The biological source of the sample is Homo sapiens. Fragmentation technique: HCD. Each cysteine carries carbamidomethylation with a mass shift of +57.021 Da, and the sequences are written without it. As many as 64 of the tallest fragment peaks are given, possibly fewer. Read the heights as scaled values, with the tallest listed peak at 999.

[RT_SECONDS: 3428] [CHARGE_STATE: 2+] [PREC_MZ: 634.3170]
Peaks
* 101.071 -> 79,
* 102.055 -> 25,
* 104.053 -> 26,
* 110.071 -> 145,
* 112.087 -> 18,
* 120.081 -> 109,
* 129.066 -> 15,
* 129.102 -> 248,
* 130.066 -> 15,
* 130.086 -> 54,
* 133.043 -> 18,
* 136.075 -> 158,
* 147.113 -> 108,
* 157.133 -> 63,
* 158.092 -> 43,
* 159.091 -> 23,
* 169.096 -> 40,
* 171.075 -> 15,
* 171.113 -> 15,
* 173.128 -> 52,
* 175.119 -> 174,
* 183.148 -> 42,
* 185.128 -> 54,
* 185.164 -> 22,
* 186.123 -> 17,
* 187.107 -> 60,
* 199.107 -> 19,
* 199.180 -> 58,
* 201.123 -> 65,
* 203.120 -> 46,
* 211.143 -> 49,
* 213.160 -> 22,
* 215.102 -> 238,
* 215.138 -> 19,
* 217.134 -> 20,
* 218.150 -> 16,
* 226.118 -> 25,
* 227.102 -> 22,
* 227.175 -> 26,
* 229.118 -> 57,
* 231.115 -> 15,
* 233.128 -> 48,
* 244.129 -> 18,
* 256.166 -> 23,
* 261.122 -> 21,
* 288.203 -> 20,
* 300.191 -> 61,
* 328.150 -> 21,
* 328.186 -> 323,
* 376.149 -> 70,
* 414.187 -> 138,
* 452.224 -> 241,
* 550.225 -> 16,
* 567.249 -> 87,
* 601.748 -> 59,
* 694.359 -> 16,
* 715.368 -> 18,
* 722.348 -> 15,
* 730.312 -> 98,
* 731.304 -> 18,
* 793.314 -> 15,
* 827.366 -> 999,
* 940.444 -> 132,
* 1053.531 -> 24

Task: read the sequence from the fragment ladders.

The neutral mass is 1266.619 Da for the 2+ precursor at m/z 634.3170.

y series from the C-terminal end, starting value H2O + H+ (19.018):
y1 175.119: +156.101 = R
y3 452.224: +277.105 = perhaps N + Y (order unknown)
y4 567.249: +115.025 = D
y5 730.312: +163.063 = Y
y6 827.366: +97.054 = P
y7 940.444: +113.078 = L/I
y8 1053.531: +113.087 = L/I
What remains between the final y ion and the whole peptide (MH+)? 214.10 = perhaps D + V (order unknown)

Reading from the N-terminal end, the b series starts at a proton (1.007):
b2 215.102: +214.095 = perhaps D + V (order unknown)
b3 328.186: +113.084 = L/I

Reading, N- to C-terminus: (214.095 Da)LLPYD(277.105 Da)R (unresolved stretches are given as masses). Each L may be isoleucine.

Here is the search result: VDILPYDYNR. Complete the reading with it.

VD weighs 214.095, for the gap of 214.095.
YN weighs 277.106, for the gap of 277.105.
The peptide's calculated mass is 1266.624 Da.

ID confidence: 0.99
Annotated peaks: 175.119 is y1 | 452.224 is y3 | 567.249 is y4 | 730.312 is y5 | 827.366 is y6 | 414.187 is y6++ | 940.444 is y7 | 1053.531 is y8 | 215.102 is b2 | 328.186 is b3 | 158.092 is y1-NH3 | 550.225 is y4-NH3 | 187.107 is a2 | 300.191 is a3 | 183.148 is int LP-CO | 199.180 is int IL-CO | 201.123 is int DI-CO | 211.143 is int LP | 227.175 is int IL | 229.118 is int DI | 233.128 is int PY-CO | 261.122 is int PY | 376.149 is int PYD | 112.087 is R-NH3 immonium | 136.075 is Y immonium